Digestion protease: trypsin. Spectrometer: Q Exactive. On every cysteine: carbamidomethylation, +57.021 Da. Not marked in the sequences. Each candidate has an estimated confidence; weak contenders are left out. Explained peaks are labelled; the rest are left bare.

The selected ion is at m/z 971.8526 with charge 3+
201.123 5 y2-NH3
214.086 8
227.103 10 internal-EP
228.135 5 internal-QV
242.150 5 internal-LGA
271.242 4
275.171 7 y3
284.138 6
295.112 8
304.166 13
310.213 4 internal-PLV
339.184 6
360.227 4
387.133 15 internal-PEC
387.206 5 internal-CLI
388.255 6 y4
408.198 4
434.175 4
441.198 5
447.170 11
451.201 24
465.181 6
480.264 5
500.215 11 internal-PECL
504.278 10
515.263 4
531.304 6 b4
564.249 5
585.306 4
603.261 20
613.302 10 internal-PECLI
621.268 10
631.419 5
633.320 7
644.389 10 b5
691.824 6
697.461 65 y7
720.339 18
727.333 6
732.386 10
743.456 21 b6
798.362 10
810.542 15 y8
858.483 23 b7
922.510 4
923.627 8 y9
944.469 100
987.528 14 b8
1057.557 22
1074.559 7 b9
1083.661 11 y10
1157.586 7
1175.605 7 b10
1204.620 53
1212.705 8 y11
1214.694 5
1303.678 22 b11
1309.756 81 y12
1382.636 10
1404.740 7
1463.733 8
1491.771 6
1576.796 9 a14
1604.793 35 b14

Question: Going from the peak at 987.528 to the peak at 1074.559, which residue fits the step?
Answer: With a residue mass of 87.032, serine (S) matches the gap of 87.031.

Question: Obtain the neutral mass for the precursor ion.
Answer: 2912.536 Da. Working: subtract the proton mass 1.00728 from the m/z, then multiply by 3.

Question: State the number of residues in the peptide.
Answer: Number of residues: 26.

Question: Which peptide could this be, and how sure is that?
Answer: FRQVLVDESTQATEPECLIPLVLGAK
Match probability: 99%

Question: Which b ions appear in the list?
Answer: b4, b5, b6, b7, b8, b9, b10, b11 and b14.

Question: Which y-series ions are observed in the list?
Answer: y3, y4, y7, y8, y9, y10, y11 and y12.